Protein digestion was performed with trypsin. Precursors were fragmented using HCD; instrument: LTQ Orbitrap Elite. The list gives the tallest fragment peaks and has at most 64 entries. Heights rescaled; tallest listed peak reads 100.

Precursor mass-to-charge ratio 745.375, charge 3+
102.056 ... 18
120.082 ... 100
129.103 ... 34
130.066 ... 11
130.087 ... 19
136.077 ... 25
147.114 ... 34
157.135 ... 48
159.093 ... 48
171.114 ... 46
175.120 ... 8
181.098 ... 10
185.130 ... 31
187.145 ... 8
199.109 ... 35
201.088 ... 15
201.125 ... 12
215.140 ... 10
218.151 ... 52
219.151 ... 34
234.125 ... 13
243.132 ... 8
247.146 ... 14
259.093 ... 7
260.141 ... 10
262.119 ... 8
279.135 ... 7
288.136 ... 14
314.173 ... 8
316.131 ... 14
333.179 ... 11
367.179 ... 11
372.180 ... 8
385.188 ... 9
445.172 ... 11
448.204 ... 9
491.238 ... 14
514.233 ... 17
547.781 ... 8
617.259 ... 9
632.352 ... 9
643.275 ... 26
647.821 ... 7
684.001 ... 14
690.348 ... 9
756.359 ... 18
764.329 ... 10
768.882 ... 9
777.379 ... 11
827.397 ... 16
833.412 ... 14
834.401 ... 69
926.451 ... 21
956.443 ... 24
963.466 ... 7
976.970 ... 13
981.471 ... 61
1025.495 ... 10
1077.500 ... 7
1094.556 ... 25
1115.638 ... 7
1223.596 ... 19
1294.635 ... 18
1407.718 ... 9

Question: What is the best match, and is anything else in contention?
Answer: LAPTWEELAEIFGSNKDDAK
Certainty: 99%

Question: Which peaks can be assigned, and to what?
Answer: 102.056 (immonium E), 120.082 (immonium F), 129.103 (y1-H2O), 130.087 (y1-NH3), 147.114 (y1), 157.135 (a2), 159.093 (immonium W), 171.114 (internal PT-CO), 181.098 (internal PT-H2O), 185.130 (b2), 199.109 (internal PT), 201.088 (internal AE), 201.125 (y2-NH3), 218.151 (y2), 259.093 (internal EE), 260.141 (internal TW-CO), 288.136 (internal TW), 314.173 (internal ELA), 316.131 (internal WE), 333.179 (y3), 367.179 (internal PTW-H2O), 372.180 (internal EEL), 385.188 (internal PTW), 445.172 (internal WEE), 448.204 (y4), 491.238 (y9++), 514.233 (internal PTWE), 547.781 (y10++), 643.275 (internal PTWEE), 647.821 (y12++), 684.001 (y18+++), 690.348 (y6), 756.359 (internal PTWEEL), 768.882 (y14++), 777.379 (y7), 827.397 (b7), 833.412 (y15++), 834.401 (y8), 926.451 (y16++), 963.466 (y9-H2O), 976.970 (y17++), 981.471 (y9), 1025.495 (y18++), 1094.556 (y10), 1223.596 (y11), 1294.635 (y12), 1407.718 (y13)